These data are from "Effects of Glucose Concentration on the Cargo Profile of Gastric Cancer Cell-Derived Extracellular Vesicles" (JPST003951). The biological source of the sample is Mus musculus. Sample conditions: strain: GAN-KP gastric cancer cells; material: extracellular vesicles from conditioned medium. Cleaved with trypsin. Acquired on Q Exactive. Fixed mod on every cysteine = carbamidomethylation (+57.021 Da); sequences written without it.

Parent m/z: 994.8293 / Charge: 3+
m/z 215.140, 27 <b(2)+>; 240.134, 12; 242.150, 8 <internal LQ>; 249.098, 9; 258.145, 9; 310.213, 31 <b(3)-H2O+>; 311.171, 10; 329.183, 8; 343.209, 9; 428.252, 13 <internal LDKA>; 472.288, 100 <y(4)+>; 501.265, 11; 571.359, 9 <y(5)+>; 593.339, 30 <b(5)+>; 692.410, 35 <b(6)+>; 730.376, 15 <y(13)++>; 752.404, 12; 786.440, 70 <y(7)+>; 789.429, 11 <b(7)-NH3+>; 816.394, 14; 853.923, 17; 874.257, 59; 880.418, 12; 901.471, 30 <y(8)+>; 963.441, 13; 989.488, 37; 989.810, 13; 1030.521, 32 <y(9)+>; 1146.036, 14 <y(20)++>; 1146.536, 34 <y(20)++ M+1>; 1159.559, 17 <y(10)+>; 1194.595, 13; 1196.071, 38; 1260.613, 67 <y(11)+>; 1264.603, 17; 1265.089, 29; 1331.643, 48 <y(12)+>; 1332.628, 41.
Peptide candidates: {"LTLQHVNSNQCLDKATEEDSQVPSIR": "90%"}
Chemical formula: C123H204N38O46S
Calculated mass: 2981.4513 Da
Bonds covered: 12 of 25
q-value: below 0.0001
Source protein: Polypeptide N-acetylgalactosaminyltransferase 1 (Galnt1, O08912)
Location: 513-538
Species: Mus musculus
Neutral mass: 2981.466 Da
Order not shown by the fragments: L1-T2, L3-H5, N7-D13, S20-Q21, P23-R26